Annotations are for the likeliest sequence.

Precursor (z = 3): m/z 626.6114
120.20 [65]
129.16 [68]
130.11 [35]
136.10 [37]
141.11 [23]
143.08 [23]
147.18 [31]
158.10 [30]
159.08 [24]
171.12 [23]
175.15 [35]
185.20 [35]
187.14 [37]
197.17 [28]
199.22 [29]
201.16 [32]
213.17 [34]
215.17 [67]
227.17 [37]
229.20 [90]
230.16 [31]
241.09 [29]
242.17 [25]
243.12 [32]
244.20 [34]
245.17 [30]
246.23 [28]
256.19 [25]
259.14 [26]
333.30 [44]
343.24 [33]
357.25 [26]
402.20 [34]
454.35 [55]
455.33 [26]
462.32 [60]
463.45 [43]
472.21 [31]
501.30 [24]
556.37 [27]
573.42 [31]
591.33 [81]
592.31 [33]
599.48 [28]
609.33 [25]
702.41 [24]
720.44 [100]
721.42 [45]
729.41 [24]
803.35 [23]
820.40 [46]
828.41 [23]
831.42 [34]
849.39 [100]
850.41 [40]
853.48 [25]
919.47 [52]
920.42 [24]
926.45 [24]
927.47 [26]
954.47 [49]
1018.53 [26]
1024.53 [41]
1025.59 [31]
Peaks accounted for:
m/z 175.15: y1
m/z 246.23: y2
m/z 333.30: y3
m/z 462.32: y4
m/z 591.33: y5
m/z 720.44: y6
m/z 849.39: y7
m/z 243.12: b2
m/z 357.25: b3
m/z 472.21: b4
m/z 702.41: y6-H2O
m/z 215.17: a2
m/z 592.31: y5 13C
m/z 721.42: y6 13C
m/z 850.41: y7 13C
Rank 1: EINDLEDSLEEEESAR
Est. probability: 99%
Other contenders: none found
Modified residues: none; Molecular formula: C75H120N20O36; Calculated monoisotopic mass: 1876.8174 Da; Precursor mass error: -2.7 ppm; Backbone bonds with an ion: 10 of 15; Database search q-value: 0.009; Protein: Uncharacterized protein (A0A913XA20); Neutral mass: 1876.812 Da; Order taken from the database: E1-I2, L5-L9

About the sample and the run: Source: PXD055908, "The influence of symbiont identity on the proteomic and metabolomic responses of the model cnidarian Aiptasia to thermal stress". Species of origin: Exaiptasia diaphana. Conditions of this sample: material: host tissue fraction (symbionts removed). The protease used was trypsin. The instrument was Orbitrap Fusion Lumos, and the fragmentation method was HCD. Fragment masses are of low resolution, good to about 0.5 m/z.